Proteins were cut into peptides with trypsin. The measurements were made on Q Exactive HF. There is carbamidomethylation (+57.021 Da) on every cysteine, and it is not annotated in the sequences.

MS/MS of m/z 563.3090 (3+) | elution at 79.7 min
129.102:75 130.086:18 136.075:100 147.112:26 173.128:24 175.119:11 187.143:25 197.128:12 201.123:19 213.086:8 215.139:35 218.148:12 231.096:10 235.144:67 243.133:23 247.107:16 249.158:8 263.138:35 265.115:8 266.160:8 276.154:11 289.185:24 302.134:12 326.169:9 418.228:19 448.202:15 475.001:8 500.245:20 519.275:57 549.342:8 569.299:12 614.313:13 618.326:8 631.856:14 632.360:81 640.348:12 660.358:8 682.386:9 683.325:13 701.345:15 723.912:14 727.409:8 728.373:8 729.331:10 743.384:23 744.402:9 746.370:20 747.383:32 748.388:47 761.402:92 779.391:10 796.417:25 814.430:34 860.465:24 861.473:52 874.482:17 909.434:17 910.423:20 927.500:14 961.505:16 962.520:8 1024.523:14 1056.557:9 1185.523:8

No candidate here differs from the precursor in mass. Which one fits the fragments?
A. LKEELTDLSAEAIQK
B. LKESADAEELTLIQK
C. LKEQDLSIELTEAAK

Answer: C

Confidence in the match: confident
Assignments:
147.112 → y(1)
218.148 → y(2)
289.185 → y(3)
418.228 → y(4)
519.275 → y(5)
632.360 → y(6)
761.402 → y(7)
874.482 → y(8)
961.505 → y(9)
614.313 → b(5)
814.430 → b(7)
927.500 → b(8)
1056.557 → b(9)
129.102 → y(1)-18
130.086 → y(1)-17
201.123 → y(2)-17
743.384 → y(7)-18
779.391 → y(14)-17^2+
796.417 → b(7)-18
302.134 → internal TEA
Further peaks fit a co-eluting peptide: VYISVLGDEK, 2+, precursor 561.81. Ions: b(2) 263.138, y(2) 276.154, y(4) 448.202, y(6) 660.358, y(7) 747.383, y(8) 860.465